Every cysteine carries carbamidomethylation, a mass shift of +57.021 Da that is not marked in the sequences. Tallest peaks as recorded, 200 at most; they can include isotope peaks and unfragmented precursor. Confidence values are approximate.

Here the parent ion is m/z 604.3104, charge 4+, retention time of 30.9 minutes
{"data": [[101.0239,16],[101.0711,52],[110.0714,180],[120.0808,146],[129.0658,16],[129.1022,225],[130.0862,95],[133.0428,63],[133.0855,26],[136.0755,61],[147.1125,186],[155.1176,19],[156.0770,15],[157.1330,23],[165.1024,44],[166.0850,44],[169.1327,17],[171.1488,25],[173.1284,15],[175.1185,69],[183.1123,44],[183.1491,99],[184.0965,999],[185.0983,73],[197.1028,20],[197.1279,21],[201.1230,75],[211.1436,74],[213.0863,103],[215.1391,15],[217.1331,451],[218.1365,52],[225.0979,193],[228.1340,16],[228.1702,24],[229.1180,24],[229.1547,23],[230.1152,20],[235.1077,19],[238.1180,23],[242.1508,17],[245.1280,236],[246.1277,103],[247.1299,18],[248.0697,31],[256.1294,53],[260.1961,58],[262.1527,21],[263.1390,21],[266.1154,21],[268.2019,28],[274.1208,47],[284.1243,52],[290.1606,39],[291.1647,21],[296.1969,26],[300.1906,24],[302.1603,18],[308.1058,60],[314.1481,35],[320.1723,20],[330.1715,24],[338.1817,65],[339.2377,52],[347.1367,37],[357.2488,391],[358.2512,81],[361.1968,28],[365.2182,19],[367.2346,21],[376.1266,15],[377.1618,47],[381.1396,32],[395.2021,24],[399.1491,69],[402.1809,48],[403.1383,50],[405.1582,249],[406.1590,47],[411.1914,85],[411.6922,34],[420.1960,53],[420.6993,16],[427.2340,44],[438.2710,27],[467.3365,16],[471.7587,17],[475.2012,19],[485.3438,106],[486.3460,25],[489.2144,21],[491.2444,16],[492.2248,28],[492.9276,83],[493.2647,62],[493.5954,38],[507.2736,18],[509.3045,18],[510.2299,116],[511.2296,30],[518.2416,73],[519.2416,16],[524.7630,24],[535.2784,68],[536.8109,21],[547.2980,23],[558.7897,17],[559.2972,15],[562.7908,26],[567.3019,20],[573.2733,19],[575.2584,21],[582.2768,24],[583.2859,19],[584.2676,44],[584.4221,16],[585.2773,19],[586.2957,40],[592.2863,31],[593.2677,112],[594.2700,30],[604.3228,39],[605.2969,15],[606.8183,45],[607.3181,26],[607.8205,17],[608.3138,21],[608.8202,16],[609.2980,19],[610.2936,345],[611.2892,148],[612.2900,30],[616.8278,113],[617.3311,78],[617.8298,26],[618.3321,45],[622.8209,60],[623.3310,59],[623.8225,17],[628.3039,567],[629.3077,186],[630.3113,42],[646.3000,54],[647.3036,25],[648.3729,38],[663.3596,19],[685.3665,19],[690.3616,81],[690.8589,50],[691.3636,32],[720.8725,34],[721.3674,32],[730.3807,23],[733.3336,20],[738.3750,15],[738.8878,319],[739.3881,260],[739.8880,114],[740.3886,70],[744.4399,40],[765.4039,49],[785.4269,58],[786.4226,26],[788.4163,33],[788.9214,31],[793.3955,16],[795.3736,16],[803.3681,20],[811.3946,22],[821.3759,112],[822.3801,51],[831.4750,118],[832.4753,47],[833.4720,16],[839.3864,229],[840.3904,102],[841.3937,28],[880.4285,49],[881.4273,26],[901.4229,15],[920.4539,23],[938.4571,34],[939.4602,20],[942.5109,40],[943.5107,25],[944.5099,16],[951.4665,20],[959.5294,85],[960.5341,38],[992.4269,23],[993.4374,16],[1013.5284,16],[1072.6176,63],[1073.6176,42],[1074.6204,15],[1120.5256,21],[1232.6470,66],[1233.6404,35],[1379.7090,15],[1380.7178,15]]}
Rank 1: HSIGDTK(succ)VPFCLQSCVKPLK (0.99)
Chemical formula: C106H172N28O32S2
Mass error: -0.4 ppm
Intensity explained: 47%
Backbone bonds with an ion: 16 of 19
Observed mass: 2413.212 Da
Matched peaks: {"147.1125": "y1 +K", "260.1961": "y2 +L", "357.2488": "y3 +P", "485.3438": "y4 +K", "744.4399": "y6 +CV", "831.4750": "y7 +S", "959.5294": "y8 +Q", "1072.6176": "y9 +L", "536.8109": "y9++", "1232.6470": "y10 +C", "616.8278": "y10++", "1379.7090": "y11 +F", "690.3616": "y11++", "738.8878": "y12++ +P", "492.9276": "y12+++", "788.4163": "y13++ +V", "225.0979": "b2 +HS", "338.1817": "b3 +I", "395.2021": "b4 +G", "510.2299": "b5 +D", "839.3864": "b7 +TK(succ)", "420.1960": "b7++", "938.4571": "b8 +V", "129.1022": "y1-H2O", "130.0862": "y1-NH3", "339.2377": "y3-H2O", "467.3365": "y4-H2O", "942.5109": "y8-NH3", "471.7587": "y8-NH3++", "608.3138": "y10-NH3++", "730.3807": "y12-NH3++", "320.1723": "b3-H2O", "593.2677": "b6-H2O", "821.3759": "b7-H2O", "411.1914": "b7-H2O++", "920.4539": "b8-H2O", "197.1028": "a2", "811.3946": "a7", "347.1367": "int(SCV)", "376.1266": "int(QSC)", "402.1809": "int(CLQ)", "405.1582": "int(PFC)", "489.2144": "int(CLQS)", "518.2416": "int(PFCL)", "646.3000": "int(PFCLQ)", "733.3336": "int(PFCLQS)", "101.0711": "imm. Q", "110.0714": "imm. H", "120.0808": "imm. F", "133.0428": "imm. C(cam)", "358.2512": "y3 iso1", "406.1590": "int(PFC) iso1", "411.6922": "b7-H2O++ iso1", "420.6993": "b7++ iso1", "486.3460": "y4 iso1", "493.2647": "y12+++ iso1", "493.5954": "y12+++ iso2", "511.2296": "b5 iso1", "519.2416": "int(PFCL) iso1", "594.2700": "b6-H2O iso1", "608.8202": "y10-NH3++ iso1", "617.3311": "y10++ iso1", "617.8298": "y10++ iso2", "647.3036": "int(PFCLQ) iso1", "690.8589": "y11++ iso1", "691.3636": "y11++ iso2", "739.3881": "y12++ iso1", "739.8880": "y12++ iso2", "740.3886": "y12++ iso3", "788.9214": "y13++ iso1", "822.3801": "b7-H2O iso1", "832.4753": "y7 iso1", "833.4720": "y7 iso2", "840.3904": "b7 iso1", "841.3937": "b7 iso2", "939.4602": "b8 iso1", "943.5107": "y8-NH3 iso1", "944.5099": "y8-NH3 iso2", "960.5341": "y8 iso1", "1073.6176": "y9 iso1", "1074.6204": "y9 iso2", "1233.6404": "y10 iso1", "1380.7178": "y11 iso1"}

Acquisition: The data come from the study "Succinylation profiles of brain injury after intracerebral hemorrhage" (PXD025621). The sample material stems from Mus musculus. Conditions of this sample: strain: C57BL/6; material: brain tissue; treatment: sham (saline injection); time: 3 days after surgery; extract: succinyllysine-enriched peptides. Enzyme used for proteolysis: trypsin. How were the spectra acquired? On Q Exactive HF, using HCD.